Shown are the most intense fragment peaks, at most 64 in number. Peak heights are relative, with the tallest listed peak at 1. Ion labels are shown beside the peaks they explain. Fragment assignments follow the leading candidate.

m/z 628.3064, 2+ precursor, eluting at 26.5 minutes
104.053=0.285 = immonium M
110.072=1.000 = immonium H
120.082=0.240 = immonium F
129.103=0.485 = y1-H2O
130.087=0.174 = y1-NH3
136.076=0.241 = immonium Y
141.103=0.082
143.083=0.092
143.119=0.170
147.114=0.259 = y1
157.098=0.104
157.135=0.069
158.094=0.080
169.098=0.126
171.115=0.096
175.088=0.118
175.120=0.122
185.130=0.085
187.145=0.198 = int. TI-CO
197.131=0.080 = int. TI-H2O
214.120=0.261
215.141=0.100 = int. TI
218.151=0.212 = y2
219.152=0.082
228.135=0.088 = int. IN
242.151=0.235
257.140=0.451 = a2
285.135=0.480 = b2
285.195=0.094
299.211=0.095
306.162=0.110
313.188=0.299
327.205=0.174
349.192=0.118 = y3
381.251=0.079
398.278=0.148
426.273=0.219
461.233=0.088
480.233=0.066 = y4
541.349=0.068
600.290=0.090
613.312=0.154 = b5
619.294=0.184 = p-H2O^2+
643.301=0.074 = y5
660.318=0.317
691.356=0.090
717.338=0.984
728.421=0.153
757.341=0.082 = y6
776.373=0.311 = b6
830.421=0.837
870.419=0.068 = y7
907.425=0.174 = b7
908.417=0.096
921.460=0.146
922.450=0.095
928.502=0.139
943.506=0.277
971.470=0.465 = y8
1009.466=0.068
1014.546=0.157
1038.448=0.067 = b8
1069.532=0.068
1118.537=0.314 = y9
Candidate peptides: {"HFTINYMMAK": "99%"}
Mods: none; Formula: C57H86N14O14S2; Calculated mass: 1254.5889 Da; Error: +7.4 ppm; Cleavages seen: 9 of 9; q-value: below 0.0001; Observed mass: 1254.598 Da

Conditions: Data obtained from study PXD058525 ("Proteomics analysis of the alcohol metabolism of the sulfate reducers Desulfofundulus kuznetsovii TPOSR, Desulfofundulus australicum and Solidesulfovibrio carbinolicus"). Mid-exponential cells pelleted, sonicated, reduced (DTT), urea-denatured, acrylamide-alkylated, protein aggregation capture on magnetic beads, on-bead trypsin digestion, C8 cleanup; label-free nLC-MS/MS on Orbitrap Exploris 480. Recorded for this sample: material: cells; genotype: wild type; treatment: electron donor: methanol; dose: 20 mM; medium: sulfate basal medium with cobalt and vitamin B12; time: mid-exponential phase. The peptides result from digestion with trypsin. Measured on Orbitrap Exploris 480 (HCD).